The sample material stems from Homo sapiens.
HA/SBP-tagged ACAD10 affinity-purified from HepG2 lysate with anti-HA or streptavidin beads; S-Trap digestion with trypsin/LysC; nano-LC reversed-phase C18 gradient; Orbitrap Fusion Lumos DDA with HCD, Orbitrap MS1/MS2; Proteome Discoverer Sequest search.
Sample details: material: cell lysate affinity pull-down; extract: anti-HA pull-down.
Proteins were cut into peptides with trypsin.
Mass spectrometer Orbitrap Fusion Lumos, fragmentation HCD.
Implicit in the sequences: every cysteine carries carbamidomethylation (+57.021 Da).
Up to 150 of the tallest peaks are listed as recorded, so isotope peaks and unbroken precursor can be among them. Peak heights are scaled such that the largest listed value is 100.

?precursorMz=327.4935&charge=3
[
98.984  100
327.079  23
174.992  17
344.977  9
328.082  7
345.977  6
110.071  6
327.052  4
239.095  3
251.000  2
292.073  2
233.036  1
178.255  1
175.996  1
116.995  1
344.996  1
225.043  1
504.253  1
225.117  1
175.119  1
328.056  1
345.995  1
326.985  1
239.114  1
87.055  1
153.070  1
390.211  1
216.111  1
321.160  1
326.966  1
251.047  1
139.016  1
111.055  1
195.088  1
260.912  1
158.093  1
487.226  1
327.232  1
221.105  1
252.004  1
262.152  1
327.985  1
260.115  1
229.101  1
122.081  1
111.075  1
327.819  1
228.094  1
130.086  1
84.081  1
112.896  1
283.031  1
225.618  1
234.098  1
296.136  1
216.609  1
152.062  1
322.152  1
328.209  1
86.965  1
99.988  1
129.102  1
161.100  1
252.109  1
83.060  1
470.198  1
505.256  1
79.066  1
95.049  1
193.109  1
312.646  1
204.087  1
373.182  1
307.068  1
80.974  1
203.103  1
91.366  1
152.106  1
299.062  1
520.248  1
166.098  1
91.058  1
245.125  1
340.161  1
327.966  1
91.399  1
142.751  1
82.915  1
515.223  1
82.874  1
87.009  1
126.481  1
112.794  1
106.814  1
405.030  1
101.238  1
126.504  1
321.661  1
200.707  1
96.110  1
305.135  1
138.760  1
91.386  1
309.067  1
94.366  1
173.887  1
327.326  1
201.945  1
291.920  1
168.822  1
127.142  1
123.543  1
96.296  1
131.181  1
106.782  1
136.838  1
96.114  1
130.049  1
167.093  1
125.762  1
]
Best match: no peptide assigned